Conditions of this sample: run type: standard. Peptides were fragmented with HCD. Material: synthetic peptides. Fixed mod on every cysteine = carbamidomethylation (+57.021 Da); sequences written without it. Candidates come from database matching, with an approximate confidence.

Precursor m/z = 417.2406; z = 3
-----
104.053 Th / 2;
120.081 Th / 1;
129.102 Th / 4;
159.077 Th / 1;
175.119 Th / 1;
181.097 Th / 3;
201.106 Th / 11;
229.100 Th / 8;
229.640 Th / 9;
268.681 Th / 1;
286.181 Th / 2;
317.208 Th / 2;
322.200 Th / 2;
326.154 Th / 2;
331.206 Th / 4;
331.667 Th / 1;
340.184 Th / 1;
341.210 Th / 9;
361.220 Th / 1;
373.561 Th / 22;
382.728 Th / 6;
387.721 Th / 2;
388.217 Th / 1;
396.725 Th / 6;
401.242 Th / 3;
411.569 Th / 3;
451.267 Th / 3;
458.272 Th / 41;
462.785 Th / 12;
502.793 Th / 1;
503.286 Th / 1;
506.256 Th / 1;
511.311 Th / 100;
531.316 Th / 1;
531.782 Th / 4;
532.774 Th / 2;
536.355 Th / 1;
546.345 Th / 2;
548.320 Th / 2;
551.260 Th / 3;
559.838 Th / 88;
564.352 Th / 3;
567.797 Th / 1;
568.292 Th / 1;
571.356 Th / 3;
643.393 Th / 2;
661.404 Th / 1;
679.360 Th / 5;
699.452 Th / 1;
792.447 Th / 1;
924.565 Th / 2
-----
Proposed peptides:
#1 MPPPQKIPSVR	0.99
Mods: none | Precursor error: -1.0 ppm | Neutral mass: 1248.700 Da
Annotation: M immonium (104.053), y(1)+ (175.119), a(2)+ (201.106), b(2)+ (229.100), y(4)++ (229.640), y(5)++ (286.181), b(3)+ (326.154), b(6)-NH3++ (331.667), b(6)++ (340.184), y(9)+++ (341.210), y(3)+ (361.220), y(10)+++ (373.561), b(7)-H2O++ (387.721), b(7)++ (396.725), parent-NH3+++ (411.569), int. PPQK (451.267), y(4)+ (458.272), y(8)++ (462.785), y(9)-NH3++ (502.793), y(9)++ (511.311), int. PPPQK (548.320), b(5)+ (551.260), y(10)++ (559.838), int. PPQKI (564.352), y(5)+ (571.356), int. PPPQKI (661.404), b(6)+ (679.360), y(6)+ (699.452), b(7)+ (792.447), y(8)+ (924.565)